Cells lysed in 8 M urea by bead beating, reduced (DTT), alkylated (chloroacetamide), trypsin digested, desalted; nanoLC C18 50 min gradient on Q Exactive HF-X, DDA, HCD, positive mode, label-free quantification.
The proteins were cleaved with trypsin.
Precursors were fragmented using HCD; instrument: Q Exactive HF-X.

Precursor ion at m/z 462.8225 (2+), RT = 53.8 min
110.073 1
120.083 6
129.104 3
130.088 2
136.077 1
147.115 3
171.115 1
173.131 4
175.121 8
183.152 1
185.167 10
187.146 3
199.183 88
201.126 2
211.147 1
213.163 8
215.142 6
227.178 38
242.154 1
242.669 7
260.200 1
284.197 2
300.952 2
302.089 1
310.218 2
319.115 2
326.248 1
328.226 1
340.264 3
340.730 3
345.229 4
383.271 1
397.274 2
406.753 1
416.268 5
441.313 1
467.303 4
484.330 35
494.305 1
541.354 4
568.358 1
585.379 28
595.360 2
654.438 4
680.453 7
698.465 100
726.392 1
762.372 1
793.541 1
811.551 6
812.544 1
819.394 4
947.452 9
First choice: LILTPLVR (confident, 99%)
Molecular formula: C44H81N11O10
Monoisotopic mass: 923.6168 Da
Precursor mass error: +14.8 ppm
Neutral mass: 923.630 Da
Order not shown by the fragments: P5-V7
What each peak is: 175.121: y1, 183.152: PL-CO internal, 185.167: LV-CO internal, 187.146: LT-CO internal, 199.183: a2, 211.147: PL internal, 213.163: LV internal, 215.142: LT internal, 227.178: b2, 242.669: y4++, 310.218: PLV internal, 328.226: ILT internal, 340.264: b3, 340.730: y6-H2O++, 397.274: y7-H2O++, 441.313: b4, 467.303: y4-NH3, 484.330: y4, 568.358: y5-NH3, 585.379: y5, 680.453: y6-H2O, 698.465: y6, 793.541: y7-H2O, 811.551: y7